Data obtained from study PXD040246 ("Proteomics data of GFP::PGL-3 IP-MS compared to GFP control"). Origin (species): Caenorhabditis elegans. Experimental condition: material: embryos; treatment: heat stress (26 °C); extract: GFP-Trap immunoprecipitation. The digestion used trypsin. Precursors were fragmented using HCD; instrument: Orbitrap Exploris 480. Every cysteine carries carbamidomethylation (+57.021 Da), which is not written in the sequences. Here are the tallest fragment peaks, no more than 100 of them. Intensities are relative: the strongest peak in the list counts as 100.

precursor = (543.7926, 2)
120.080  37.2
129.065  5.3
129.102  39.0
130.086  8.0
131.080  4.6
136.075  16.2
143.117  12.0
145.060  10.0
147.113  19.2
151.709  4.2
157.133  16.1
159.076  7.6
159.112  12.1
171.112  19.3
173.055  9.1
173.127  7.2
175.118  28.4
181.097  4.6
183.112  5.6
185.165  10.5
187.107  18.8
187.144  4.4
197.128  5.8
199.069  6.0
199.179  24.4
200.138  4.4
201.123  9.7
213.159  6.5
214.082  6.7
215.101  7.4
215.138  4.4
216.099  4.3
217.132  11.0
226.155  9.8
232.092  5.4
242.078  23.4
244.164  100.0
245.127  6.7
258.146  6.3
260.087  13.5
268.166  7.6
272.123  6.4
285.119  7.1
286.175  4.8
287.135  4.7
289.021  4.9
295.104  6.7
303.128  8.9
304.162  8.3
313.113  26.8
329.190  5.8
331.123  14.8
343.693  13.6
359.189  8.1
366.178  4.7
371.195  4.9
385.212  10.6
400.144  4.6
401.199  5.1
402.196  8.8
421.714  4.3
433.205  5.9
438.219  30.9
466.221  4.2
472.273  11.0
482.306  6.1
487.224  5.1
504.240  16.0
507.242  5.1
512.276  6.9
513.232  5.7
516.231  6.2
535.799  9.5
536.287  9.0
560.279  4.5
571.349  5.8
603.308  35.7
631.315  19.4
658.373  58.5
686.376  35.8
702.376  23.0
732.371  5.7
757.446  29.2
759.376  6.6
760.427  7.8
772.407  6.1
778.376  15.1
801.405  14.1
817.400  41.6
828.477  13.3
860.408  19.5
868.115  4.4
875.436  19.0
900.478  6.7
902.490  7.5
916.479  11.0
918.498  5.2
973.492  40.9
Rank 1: IGVDVVAEER [0.99]
PTMs: none
Explained intensity: 21%
Bond coverage: 9 of 9
Species: Caenorhabditis elegans
Measured neutral mass: 1085.571 Da
Assigned peaks: 143.12 a(2) | 171.11 b(2) | 175.12 y(1) | 272.12 internal GVD | 287.14 y(2)-NH3 | 304.16 y(2) | 385.21 b(4) | 433.21 y(3) | 487.22 y(4)-NH3 | 504.24 y(4) | 603.31 y(5) | 702.38 y(6) | 817.40 y(7) | 916.48 y(8) | 973.49 y(9)